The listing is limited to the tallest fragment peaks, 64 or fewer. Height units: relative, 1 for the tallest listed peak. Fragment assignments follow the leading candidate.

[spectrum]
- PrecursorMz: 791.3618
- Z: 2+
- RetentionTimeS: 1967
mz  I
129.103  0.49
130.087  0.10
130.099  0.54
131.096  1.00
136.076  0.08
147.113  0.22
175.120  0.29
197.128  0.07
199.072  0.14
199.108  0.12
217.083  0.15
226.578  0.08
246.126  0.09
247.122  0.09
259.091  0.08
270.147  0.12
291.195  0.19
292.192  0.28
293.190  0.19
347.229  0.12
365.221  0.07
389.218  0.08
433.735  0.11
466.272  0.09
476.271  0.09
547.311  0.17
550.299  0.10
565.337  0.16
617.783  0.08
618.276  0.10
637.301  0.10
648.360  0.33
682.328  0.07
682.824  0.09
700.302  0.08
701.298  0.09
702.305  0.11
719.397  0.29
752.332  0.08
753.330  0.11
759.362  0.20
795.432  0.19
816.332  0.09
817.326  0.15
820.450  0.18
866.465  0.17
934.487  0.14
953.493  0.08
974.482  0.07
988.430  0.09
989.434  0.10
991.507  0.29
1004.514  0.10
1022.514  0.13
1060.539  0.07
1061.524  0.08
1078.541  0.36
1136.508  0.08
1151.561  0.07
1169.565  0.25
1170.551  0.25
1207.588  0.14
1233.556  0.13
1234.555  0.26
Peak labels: 129.103 is y_1-H2O | 130.087 is y_1-NH3 | 147.113 is y_1 | 347.229 is y_3 | 476.271 is y_4 | 547.311 is y_5 | 648.360 is y_6 | 719.397 is y_7 | 820.450 is y_8 | 934.487 is y_9 | 974.482 is y_10-NH3 | 991.507 is y_10 | 1060.539 is y_11-H2O | 1061.524 is y_11-NH3 | 1078.541 is y_11 | 1207.588 is y_12
Candidate sequences: {"ASSEESGNTATAESIK": "99%"}
Mass error: -4.8 ppm
Matched intensity: 30%
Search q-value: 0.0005
Observed mass: 1580.709 Da
Order taken from the database: A1-E4, S14-I15

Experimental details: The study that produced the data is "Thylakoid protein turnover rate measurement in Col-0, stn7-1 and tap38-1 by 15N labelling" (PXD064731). The sample originates from Arabidopsis thaliana. Cleavage enzyme: trypsin. The spectra come from Orbitrap Exploris 240, and fragmentation was by HCD.